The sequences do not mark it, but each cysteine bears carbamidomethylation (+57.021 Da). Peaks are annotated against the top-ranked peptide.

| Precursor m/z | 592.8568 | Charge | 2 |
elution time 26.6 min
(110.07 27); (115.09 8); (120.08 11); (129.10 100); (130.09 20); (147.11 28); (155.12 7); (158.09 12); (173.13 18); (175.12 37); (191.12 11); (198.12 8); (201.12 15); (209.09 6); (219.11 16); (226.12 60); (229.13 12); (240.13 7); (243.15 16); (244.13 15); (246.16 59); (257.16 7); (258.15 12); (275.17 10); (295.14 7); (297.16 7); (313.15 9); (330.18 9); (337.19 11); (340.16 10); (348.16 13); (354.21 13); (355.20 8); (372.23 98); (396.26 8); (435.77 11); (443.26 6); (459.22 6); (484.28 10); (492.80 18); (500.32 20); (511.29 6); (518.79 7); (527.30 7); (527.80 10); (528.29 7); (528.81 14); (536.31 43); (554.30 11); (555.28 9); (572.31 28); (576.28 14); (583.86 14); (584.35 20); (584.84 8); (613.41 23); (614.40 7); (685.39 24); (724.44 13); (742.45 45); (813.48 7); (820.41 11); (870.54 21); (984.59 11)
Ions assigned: y1 +K at 147.11; y2 +Q at 275.17; y3 +P at 372.23; y4 +K at 500.32; y5 +L at 613.41; y6 +E at 742.45; y7 +K at 870.54; y7++ at 435.77; y8 +N at 984.59; y8++ at 492.80; y9++ +S at 536.31; b2 +LS at 201.12; b4 +NK at 443.26; b5 +E at 572.31; b6 +L at 685.39; b7 +K at 813.48; y1-H2O at 129.10; y1-NH3 at 130.09; y2-H2O at 257.16; y2-NH3 at 258.15; y3-H2O at 354.21; y3-NH3 at 355.20; y6-H2O at 724.44; y8-NH3++ at 484.28; y9-NH3++ at 527.80; b3-H2O at 297.16; b5-H2O at 554.30; b5-NH3 at 555.28; b9-NH3++ at 511.29; a2 at 173.13; PQ-CO internal at 198.12; PQ internal at 226.12; NK internal at 243.15; SNK internal at 330.18; SNKE internal at 459.22
First choice: LSNKELKPQK
Estimated probability: 0.99
PTMs: none; Calculated monoisotopic mass: 1183.6925 Da; Precursor mass error: +5.5 ppm; Matched intensity: 66%; Protein: DNA topoisomerase 2-alpha (TOP2A, P11388); Precursor neutral mass: 1183.699 Da; Stretches of unproven order: none

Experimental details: The sample was prepared from Homo sapiens. Sample details: material: cell line; strain: IOSE397. Enzymatic digestion was performed using trypsin. For these spectra the fragmentation method was HCD.